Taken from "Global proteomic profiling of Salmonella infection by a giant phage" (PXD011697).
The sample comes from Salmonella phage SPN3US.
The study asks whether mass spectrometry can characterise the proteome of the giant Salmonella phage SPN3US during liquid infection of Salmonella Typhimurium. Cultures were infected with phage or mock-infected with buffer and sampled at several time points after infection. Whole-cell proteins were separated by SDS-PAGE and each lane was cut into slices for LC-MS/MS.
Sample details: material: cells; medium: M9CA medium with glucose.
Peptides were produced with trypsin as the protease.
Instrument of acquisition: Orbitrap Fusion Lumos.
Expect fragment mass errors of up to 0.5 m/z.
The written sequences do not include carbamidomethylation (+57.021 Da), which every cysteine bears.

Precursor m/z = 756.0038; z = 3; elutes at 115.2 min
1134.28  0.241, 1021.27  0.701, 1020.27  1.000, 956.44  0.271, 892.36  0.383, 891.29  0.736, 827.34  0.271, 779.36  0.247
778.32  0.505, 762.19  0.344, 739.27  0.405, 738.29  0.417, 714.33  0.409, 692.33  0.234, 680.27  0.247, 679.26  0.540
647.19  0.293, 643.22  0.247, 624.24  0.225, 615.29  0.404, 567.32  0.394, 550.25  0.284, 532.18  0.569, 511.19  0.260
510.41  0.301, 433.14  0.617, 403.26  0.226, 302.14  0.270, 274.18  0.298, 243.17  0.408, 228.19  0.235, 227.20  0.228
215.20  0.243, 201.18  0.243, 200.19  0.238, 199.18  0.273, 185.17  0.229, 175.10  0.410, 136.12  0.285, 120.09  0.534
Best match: (+26.02)-CDMVDDEELLELVEM(+15.99)EVR, 90%
Modifications: an acetaldehyde adduct on the N-terminus and oxidation on M15; Error: +2.0 ppm; Backbone bonds with an ion: 13 of 17; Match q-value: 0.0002
Assigned peaks:
175.10 → y1
274.18 → y2
403.26 → y3
550.25 → y4
679.26 → y5
778.32 → y6
302.14 → b2
433.14 → b3
532.18 → b4
647.19 → b5
762.19 → b6
891.29 → b7
1020.27 → b8
567.32 → y9^2+ or b9^2+
624.24 → b10^2+ or y10^2+
680.27 → y5 M+1
779.36 → y6 M+1
892.36 → b7 M+1
1021.27 → b8 M+1